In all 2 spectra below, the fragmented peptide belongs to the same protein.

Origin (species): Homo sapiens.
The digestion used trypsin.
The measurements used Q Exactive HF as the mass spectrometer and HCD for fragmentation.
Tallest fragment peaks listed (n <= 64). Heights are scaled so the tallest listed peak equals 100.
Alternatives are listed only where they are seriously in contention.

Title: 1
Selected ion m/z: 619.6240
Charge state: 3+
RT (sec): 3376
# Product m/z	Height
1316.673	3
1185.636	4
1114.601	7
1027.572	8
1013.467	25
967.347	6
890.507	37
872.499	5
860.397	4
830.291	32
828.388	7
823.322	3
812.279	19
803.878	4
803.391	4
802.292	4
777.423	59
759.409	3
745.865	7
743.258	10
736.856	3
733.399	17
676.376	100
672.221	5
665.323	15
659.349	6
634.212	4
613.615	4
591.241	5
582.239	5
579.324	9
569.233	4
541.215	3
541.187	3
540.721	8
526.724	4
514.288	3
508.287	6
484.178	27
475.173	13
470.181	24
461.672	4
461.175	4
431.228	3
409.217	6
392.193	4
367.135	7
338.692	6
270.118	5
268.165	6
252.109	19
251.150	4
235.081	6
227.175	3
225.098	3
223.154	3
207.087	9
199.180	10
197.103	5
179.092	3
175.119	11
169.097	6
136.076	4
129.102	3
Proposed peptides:
#1 HNN[+0.9840]C[+71.0371]MASHLTPAVYAR - 99%
Ions assigned: 136.076 = immonium Y | 169.097 = int PA | 175.119 = y1 | 197.103 = int SH-CO | 207.087 = int SH-H2O | 223.154 = int HL-CO | 225.098 = int SH | 235.081 = b2-NH3 | 251.150 = int HL | 252.109 = b2 | 268.165 = int PAV | 338.692 = y6 2+ | 367.135 = b3 | 392.193 = y3-NH3 | 409.217 = y3 | 431.228 = int PAVY | 475.173 = b8-H2O 2+ | 484.178 = b8 2+ | 508.287 = y4 | 514.288 = y9 2+ | 540.721 = b9 2+ | 541.187 = b4 | 579.324 = y5 | 582.239 = b10-H2O 2+ | 591.241 = b10 2+ | 613.615 = parent-H2O 3+ | 659.349 = y6-NH3 | 672.221 = b5 | 676.376 = y6 | 736.856 = y13-H2O 2+ | 743.258 = b6 | 745.865 = y13 2+ | 759.409 = y7-H2O | 777.423 = y7 | 802.292 = a7 | 812.279 = b7-H2O | 830.291 = b7 | 860.397 = y15 2+ | 872.499 = y8-H2O | 890.507 = y8 | 967.347 = b8 | 1027.572 = y9 | 1114.601 = y10 | 1185.636 = y11 | 1316.673 = y12

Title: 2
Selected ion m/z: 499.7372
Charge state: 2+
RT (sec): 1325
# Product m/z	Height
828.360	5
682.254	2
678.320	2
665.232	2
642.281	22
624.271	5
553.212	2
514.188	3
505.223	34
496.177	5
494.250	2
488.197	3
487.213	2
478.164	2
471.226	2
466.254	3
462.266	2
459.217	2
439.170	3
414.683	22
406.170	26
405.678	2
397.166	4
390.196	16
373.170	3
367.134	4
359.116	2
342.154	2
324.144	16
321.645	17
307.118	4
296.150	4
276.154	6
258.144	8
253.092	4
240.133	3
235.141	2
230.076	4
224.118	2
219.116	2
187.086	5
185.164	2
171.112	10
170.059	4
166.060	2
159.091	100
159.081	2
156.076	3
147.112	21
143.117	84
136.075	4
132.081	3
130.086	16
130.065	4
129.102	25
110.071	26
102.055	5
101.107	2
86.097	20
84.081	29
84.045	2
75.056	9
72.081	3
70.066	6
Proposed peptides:
#1 GIWHN[+0.9840]NEK - 98%
Ions assigned: 84.045 = immonium E-H2O | 84.081 = immonium K-NH3 | 86.097 = immonium L/I | 101.107 = immonium K | 102.055 = immonium E | 110.071 = immonium H | 129.102 = y1-H2O | 130.086 = y1-NH3 | 143.117 = a2 | 147.112 = y1 | 159.091 = immonium W | 171.112 = b2 | 230.076 = int N[+0.9840]N | 253.092 = int HN[+0.9840] | 258.144 = y2-H2O | 276.154 = y2 | 296.150 = int WH-CO | 321.645 = y5 2+ | 324.144 = int WH | 359.116 = int N[+0.9840]NE | 367.134 = int HN[+0.9840]N | 373.170 = y3-NH3 | 390.196 = y3 | 405.678 = y6-H2O 2+ | 406.170 = y6-NH3 2+ | 414.683 = y6 2+ | 439.170 = int WHN[+0.9840] | 466.254 = a4 | 471.226 = y7 2+ | 487.213 = y4-H2O | 488.197 = y4-NH3 | 494.250 = b4 | 496.177 = int HN[+0.9840]NE | 505.223 = y4 | 553.212 = int WHN[+0.9840]N | 624.271 = y5-H2O | 642.281 = y5 | 828.360 = y6

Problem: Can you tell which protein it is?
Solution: Creatine kinase U-type, mitochondrial (CKMT1A, P12532).

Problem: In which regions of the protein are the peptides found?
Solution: HNNCMASHLTPAVYAR (59-74), GIWHNNEK (249-256).

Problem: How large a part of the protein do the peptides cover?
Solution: 24 of 417 amino acid residues (6%).